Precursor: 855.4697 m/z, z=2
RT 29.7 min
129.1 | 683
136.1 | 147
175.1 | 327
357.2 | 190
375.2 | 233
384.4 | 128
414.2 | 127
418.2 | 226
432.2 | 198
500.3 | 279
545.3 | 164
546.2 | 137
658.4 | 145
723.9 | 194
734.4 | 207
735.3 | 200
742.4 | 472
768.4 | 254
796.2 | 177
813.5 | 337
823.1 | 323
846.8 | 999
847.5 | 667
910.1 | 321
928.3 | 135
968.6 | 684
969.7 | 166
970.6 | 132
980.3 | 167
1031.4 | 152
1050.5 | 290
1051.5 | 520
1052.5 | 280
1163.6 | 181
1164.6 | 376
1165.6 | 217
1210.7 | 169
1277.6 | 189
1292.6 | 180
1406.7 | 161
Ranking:
1. RKGVEGLIDIENPNR - 0.90
Formula: C72H124N24O24; Calculated mass: 1708.9220 Da; Error: +1.6 ppm; Intensity explained: 36%; Protein match: 28 kDa heat- and acid-stable phosphoprotein (Pdap1, Q3UHX2); Residues: 74-88; Organism: Mus musculus; Observed mass: 1708.925 Da
Peak labels: y1 at 175.1, y4 at 500.3, y6 at 742.4, b9 at 968.6, b11 at 1210.7, a1 at 129.1, b14²⁺ or y14-H2O²⁺ at 768.4, precursor-H2O²⁺ at 846.8, b9+i at 969.7

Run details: Material from Mus musculus was analysed. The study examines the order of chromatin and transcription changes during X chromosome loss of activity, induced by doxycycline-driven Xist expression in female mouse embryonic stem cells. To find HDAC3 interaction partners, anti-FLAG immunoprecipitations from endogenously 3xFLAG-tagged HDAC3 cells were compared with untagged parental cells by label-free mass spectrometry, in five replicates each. Experimental condition: strain: TX1072 female embryonic stem cell line or derived clone; material: embryonic stem cell nuclear extract; extract: anti-FLAG immunoprecipitation, on-bead digest. Proteolytic enzyme: trypsin. The fragmentation method was HCD, and the measurements were made on Orbitrap Fusion. Expect fragment mass errors of up to 0.5 m/z.